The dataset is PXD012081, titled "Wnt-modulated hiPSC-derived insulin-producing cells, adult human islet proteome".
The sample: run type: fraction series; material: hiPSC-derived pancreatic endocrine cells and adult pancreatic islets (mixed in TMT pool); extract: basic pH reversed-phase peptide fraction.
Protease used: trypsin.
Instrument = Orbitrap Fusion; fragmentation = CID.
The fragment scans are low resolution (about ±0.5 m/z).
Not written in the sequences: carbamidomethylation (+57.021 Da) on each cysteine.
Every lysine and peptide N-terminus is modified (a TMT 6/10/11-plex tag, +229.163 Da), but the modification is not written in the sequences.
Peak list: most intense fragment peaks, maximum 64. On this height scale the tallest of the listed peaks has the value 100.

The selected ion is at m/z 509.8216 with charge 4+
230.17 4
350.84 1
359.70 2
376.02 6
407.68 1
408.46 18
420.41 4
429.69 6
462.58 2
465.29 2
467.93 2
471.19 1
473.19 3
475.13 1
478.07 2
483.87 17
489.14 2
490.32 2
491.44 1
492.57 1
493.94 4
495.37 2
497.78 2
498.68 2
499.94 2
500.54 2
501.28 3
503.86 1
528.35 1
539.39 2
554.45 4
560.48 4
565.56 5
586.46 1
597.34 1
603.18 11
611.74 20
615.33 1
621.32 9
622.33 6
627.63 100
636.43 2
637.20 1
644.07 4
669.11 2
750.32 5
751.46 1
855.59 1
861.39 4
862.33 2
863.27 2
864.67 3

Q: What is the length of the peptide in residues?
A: The peptide is 9 residues long.

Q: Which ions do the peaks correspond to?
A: 750.32 y4, 611.74 y6++ +NK, 408.46 b3++ +LKD, 644.07 b5++ +NK, 603.18 y6-NH3++, 751.46 y4 iso1

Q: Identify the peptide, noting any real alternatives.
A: LKDNKPNYK
P(correct): 99%

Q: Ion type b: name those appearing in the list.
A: b3 and b5.